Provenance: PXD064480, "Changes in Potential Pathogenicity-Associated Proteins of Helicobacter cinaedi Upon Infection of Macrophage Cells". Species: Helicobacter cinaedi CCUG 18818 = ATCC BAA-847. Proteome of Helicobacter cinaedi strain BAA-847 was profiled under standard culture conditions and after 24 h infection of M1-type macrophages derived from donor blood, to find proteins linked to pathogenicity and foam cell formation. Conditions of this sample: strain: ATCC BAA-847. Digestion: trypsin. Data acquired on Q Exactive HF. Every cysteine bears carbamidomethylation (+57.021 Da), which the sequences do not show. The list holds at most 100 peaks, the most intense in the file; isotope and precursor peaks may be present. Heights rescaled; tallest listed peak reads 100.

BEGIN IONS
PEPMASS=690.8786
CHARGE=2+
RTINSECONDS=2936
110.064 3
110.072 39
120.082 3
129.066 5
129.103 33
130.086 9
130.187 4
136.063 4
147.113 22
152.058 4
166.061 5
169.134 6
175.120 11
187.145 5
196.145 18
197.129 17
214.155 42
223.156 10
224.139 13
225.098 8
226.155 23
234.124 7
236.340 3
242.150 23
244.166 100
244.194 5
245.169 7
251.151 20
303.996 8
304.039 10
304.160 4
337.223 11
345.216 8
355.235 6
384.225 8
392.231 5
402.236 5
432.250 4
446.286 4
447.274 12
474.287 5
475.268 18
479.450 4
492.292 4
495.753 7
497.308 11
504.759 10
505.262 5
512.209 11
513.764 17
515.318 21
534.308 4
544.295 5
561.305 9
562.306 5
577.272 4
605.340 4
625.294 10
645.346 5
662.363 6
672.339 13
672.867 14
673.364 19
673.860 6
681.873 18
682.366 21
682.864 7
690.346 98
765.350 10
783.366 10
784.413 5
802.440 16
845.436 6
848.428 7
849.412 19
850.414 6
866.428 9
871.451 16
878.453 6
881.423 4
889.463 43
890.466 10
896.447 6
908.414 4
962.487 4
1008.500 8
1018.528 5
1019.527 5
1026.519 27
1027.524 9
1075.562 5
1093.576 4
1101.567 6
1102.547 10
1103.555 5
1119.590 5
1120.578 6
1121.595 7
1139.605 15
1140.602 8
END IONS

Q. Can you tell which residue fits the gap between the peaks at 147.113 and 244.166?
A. The gap amounts to 97.053; the matching residue is proline (P) at residue mass 97.053.

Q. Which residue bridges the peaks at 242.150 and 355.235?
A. The spacing comes out at 113.085. That corresponds to leucine or isoleucine (L/I), residue mass 113.084.

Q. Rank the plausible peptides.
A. QILHSTADLGTPK (0.99)

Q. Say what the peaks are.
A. {"147.113": "y1", "244.166": "y2", "345.216": "y3", "402.236": "y4", "515.318": "y5", "802.440": "y8", "889.463": "y9", "1026.519": "y10", "513.764": "y10++", "1139.605": "y11", "242.150": "b2", "355.235": "b3", "492.292": "b4", "866.428": "b8", "129.103": "y1-H2O", "130.086": "y1-NH3", "226.155": "y2-H2O", "384.225": "y4-H2O", "497.308": "y5-H2O", "784.413": "y8-H2O", "871.451": "y9-H2O", "1008.500": "y10-H2O", "504.759": "y10-H2O++", "1121.595": "y11-H2O", "224.139": "b2-H2O", "337.223": "b3-H2O", "474.287": "b4-H2O", "475.268": "b4-NH3", "662.363": "b6-H2O", "848.428": "b8-H2O", "849.412": "b8-NH3", "962.487": "b9-NH3", "1018.528": "b10-H2O", "1019.527": "b10-NH3", "1119.590": "b11-H2O", "214.155": "a2", "681.873": "parent-H2O++", "682.366": "parent-NH3++", "223.156": "LH-CO internal", "225.098": "HS internal", "251.151": "LH internal", "110.072": "imm. H", "245.169": "y2 isotope", "505.262": "y10-H2O++ isotope", "682.864": "parent-NH3++ isotope", "850.414": "b8-NH3 isotope", "890.466": "y9 isotope", "1027.524": "y10 isotope", "1140.602": "y11 isotope"}

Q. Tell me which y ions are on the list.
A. y1, y2, y3, y4, y5, y8, y9, y10 and y11.